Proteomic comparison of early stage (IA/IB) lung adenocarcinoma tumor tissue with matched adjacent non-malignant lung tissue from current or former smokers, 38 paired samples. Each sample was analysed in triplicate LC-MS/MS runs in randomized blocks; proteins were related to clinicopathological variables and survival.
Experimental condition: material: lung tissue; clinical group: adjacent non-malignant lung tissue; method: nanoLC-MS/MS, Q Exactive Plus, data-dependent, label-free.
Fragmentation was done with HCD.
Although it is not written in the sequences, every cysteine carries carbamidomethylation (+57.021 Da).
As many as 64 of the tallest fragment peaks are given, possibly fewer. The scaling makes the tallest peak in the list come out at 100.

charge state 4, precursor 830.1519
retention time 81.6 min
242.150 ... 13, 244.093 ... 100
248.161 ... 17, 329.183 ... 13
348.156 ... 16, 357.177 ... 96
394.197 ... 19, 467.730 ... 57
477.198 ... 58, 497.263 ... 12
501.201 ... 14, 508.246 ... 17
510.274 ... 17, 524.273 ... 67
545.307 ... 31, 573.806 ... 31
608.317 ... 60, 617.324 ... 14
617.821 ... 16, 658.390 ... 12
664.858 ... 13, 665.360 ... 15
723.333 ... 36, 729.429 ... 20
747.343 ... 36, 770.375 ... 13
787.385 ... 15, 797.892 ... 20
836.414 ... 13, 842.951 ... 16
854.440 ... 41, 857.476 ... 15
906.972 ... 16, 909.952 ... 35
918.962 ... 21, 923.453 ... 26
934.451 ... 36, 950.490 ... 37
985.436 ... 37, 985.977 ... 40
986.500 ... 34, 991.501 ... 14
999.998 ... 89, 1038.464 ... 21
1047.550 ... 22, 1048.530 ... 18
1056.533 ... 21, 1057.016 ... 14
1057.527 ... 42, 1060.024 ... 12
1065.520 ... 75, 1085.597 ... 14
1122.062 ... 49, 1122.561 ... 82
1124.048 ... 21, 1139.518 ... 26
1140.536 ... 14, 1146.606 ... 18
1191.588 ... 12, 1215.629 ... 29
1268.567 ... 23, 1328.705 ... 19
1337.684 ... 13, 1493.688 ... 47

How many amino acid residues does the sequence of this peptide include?
27 residues.

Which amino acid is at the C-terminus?
R, arginine.

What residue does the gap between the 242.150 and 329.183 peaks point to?
The two peaks differ by 87.033; this matches serine (S), residue mass 87.032.

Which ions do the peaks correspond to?
b2 (242.150), b3 (329.183), int NEL (357.177), y4 (545.307), y5 (658.390), y6 (729.429), y13++ (797.892), y14++ (854.440), y15-NH3++ (909.952), y16++ (999.998), y17-NH3++ (1057.016), y17++ (1065.520), y9 (1085.597), y18++ (1122.062), y18++ 13C (1122.561), y11 (1337.684)

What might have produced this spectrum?
1) QISM[Oxidation]DLKNELMYQLEQDHDLQAILQER | probable, 85%

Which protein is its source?
ATP-dependent RNA helicase A (DHX9, Q08211), residues 359 to 385.

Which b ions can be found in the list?
b2 and b3.

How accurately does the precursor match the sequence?
The deviation from the calculated m/z of 830.1590 is -8.5 ppm.